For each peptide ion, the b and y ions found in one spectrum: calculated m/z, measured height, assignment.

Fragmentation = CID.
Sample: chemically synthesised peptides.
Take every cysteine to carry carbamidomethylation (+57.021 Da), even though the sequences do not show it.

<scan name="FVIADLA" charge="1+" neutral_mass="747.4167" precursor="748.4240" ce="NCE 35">
<mz>247.144 360.228 389.203 431.265 502.287 546.292 659.376</mz>
<intensity>1 4 3 5 10 26 100</intensity>
<ion>"b_2" "b_3" "y_4" "b_4" "y_5" "b_5" "b_6"</ion>
</scan>

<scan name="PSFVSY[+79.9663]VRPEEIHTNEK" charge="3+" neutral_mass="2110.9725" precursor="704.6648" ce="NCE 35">
<mz>314.656 332.160 390.198 431.229 491.246 500.241 508.734 518.261 548.767 557.260 621.781 626.818 628.305 676.352 686.303 741.389 742.845 761.291 797.867 811.374 841.383 860.359 861.898 870.432 890.917 918.919 964.451 983.441 999.474 1007.967 1016.460 1096.527</mz>
<intensity>3 11 4 10 4 1 8 4 3 3 5 11 15 22 31 3 5 3 21 3 100 2 2 7 33 2 86 8 15 57 1 5</intensity>
<ion>"y_5 2+" "b_3" "y_3" "b_4" "y_4" "y_8 2+" "b_8 2+" "b_5" "y_9 2+" "b_9 2+" "b_10 2+" "y_10 2+" "y_5" "y_11 2+" "b_11 2+" "y_6" "b_12 2+" "b_6" "y_12 2+" "b_13 2+" "y_13 2+" "b_7" "b_14 2+" "y_7" "y_14 2+" "b_15 2+" "y_15 2+" "b_16 2+" "y_8" "y_16 2+" "b_8" "y_9"</ion>
</scan>

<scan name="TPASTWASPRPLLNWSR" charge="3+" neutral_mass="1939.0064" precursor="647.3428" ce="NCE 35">
<mz>199.108 270.145 357.177 458.225 521.301 528.267 562.273 569.828 576.793 613.344 633.336 675.357 689.878 715.341 741.902 788.441 792.426 802.373 835.942 839.939 871.460 883.455 885.494 919.987 1041.595</mz>
<intensity>4 4 3 3 2 4 2 14 1 100 5 1 1 2 48 3 44 1 38 2 99 2 7 14 2</intensity>
<ion>"b_2" "b_3" "b_4" "b_5" "y_8 2+" "b_10 2+" "y_4" "y_9 2+" "b_11 2+" "y_10 2+" "b_12 2+" "y_5" "b_13 2+" "b_7" "y_12 2+" "y_6" "y_13 2+" "b_8" "y_14 2+" "b_15 2+" "y_15 2+" "b_16 2+" "y_7" "y_16 2+" "y_8"</ion>
</scan>

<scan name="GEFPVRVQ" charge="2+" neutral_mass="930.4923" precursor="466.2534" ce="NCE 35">
<mz>147.076 187.071 246.145 299.687 334.140 373.221 393.219 402.246 431.193 501.314 530.261 598.367 686.362 745.436 785.430</mz>
<intensity>1 9 3 20 33 100 6 8 2 4 4 89 5 12 4</intensity>
<ion>"y_1" "b_2" "y_2" "y_5 2+" "b_3" "y_6 2+" "b_7 2+" "y_3" "b_4" "y_4" "b_5" "y_5" "b_6" "y_6" "b_7"</ion>
</scan>

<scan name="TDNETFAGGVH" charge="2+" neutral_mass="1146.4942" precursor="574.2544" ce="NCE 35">
<mz>217.082 255.145 294.150 312.167 331.125 344.674 369.188 409.196 440.225 460.167 466.217 523.731 561.215 587.294 688.341 708.284 779.321 817.384 836.342 893.364 931.427 992.432 1046.454</mz>
<intensity>14 3 1 10 7 3 50 3 66 56 30 12 25 59 100 19 18 27 6 2 47 3 1</intensity>
<ion>"b_2" "y_2" "y_6 2+" "y_3" "b_3" "y_7 2+" "y_4" "y_8 2+" "y_5" "b_4" "y_9 2+" "y_10 2+" "b_5" "y_6" "y_7" "b_6" "b_7" "y_8" "b_8" "b_9" "y_9" "b_10" "y_10"</ion>
</scan>

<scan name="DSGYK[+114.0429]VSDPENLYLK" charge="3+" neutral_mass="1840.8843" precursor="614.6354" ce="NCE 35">
<mz>203.066 260.197 382.682 423.151 426.198 438.745 483.712 496.258 532.238 536.344 539.774 589.309 596.759 650.387 653.781 665.289 710.323 764.357 779.430 791.855 820.420 848.397 851.389 863.936 876.483 966.416 991.509 1078.542</mz>
<intensity>8 5 4 19 5 100 13 16 2 3 18 29 7 9 1 13 57 22 4 26 54 8 8 3 37 24 8 6</intensity>
<ion>"b_2" "y_2" "b_6 2+" "b_4" "b_7 2+" "y_7 2+" "b_8 2+" "y_8 2+" "b_9 2+" "y_4" "y_9 2+" "y_10 2+" "b_10 2+" "y_5" "b_11 2+" "b_5" "b_12 2+" "b_6" "y_6" "b_13 2+" "y_13 2+" "b_14 2+" "b_7" "y_14 2+" "y_7" "b_8" "y_8" "y_9"</ion>
</scan>

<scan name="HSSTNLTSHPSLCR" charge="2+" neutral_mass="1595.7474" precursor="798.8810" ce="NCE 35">
<mz>225.098 312.130 335.150 413.178 414.696 448.234 479.232 483.225 527.221 535.266 592.796 632.318 640.305 643.320 686.836 711.825 730.352 741.353 769.377 828.385 856.409 957.457 965.444 1062.496 1070.541 1149.528 1184.584 1262.612 1285.632 1372.664 1422.643 1459.696</mz>
<intensity>3 2 5 3 3 4 1 3 5 7 3 100 14 6 50 5 55 12 44 11 33 38 50 1 13 2 10 4 10 26 4 7</intensity>
<ion>"b_2" "b_3" "y_2" "b_4" "b_8 2+" "y_3" "y_8 2+" "b_9 2+" "b_5" "y_4" "y_10 2+" "y_5" "b_6" "y_11 2+" "y_12 2+" "b_13 2+" "y_13 2+" "b_7" "y_6" "b_8" "y_7" "y_8" "b_9" "b_10" "y_9" "b_11" "y_10" "b_12" "y_11" "y_12" "b_13" "y_13"</ion>
</scan>

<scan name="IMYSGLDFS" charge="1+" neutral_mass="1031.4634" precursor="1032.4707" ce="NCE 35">
<mz>495.227 538.251 552.249 625.283 665.333 780.360 788.346 919.387 927.428</mz>
<intensity>2 2 3 7 11 23 18 2 100</intensity>
<ion>"b_4" "y_5" "b_5" "y_6" "b_6" "b_7" "y_7" "y_8" "b_8"</ion>
</scan>

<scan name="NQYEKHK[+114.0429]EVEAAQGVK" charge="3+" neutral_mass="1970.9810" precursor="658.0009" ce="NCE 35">
<mz>243.109 246.181 303.203 401.227 406.172 431.261 502.298 521.757 535.215 573.336 586.817 635.812 700.334 702.378 719.394 735.852 771.371 783.915 800.369 801.446 835.400 863.911 865.447 913.445 929.476 930.489 1172.627</mz>
<intensity>6 1 3 1 5 2 5 11 6 16 26 22 6 21 22 2 3 13 4 18 3 8 100 15 3 12 2</intensity>
<ion>"b_2" "y_2" "y_3" "y_8 2+" "b_3" "y_4" "y_5" "b_7 2+" "b_4" "y_6" "y_10 2+" "b_9 2+" "b_10 2+" "y_7" "y_12 2+" "b_11 2+" "b_12 2+" "y_13 2+" "b_6" "y_8" "b_13 2+" "b_14 2+" "y_14 2+" "b_15 2+" "y_15 2+" "y_9" "y_10"</ion>
</scan>

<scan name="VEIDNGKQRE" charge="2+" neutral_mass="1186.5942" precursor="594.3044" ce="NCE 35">
<mz>229.118 304.162 309.172 342.202 366.193 423.707 432.220 457.229 480.249 520.778 544.770 560.315 571.272 617.337 731.379 756.389 846.406 884.447 959.490 1040.548</mz>
<intensity>67 12 3 6 23 5 25 20 100 42 53 13 17 28 61 4 37 4 29 1</intensity>
<ion>"b_2" "y_2" "y_5 2+" "b_3" "y_6 2+" "y_7 2+" "y_3" "b_4" "y_8 2+" "b_9 2+" "y_9 2+" "y_4" "b_5" "y_5" "y_6" "b_7" "y_7" "b_8" "y_8" "b_9"</ion>
</scan>

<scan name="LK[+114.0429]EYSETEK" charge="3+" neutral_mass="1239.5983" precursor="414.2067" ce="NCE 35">
<mz>147.113 178.618 189.105 243.140 253.626 276.155 297.142 324.671 356.229 368.187 377.203 378.674 432.709 443.195 483.232 485.272 506.246 547.754 564.264 593.278 648.335 735.367 756.341 864.410 885.384</mz>
<intensity>14 9 3 25 12 7 21 26 29 36 71 43 19 23 15 44 60 12 79 100 7 5 12 2 10</intensity>
<ion>"y_1" "b_2 2+" "y_3 2+" "b_3 2+" "y_4 2+" "y_2" "y_5 2+" "b_4 2+" "b_2" "b_5 2+" "y_3" "y_6 2+" "b_6 2+" "y_7 2+" "b_7 2+" "b_3" "y_4" "b_8 2+" "y_8 2+" "y_5" "b_4" "b_5" "y_6" "b_6" "y_7"</ion>
</scan>

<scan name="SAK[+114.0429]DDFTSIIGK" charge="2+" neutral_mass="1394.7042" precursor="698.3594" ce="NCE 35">
<mz>204.134 317.218 383.229 401.214 430.302 498.256 516.241 517.334 618.382 619.325 631.268 654.843 765.451 778.337 879.384 880.477 966.416 995.504 1079.500 1192.584 1237.642 1249.606</mz>
<intensity>6 16 3 27 6 1 6 12 13 100 6 6 12 6 5 17 4 54 15 23 3 3</intensity>
<ion>"y_2" "y_3" "y_7 2+" "b_3" "y_4" "y_9 2+" "b_4" "y_5" "y_6" "y_10 2+" "b_5" "y_11 2+" "y_7" "b_6" "b_7" "y_8" "b_8" "y_9" "b_9" "b_10" "y_10" "b_11"</ion>
</scan>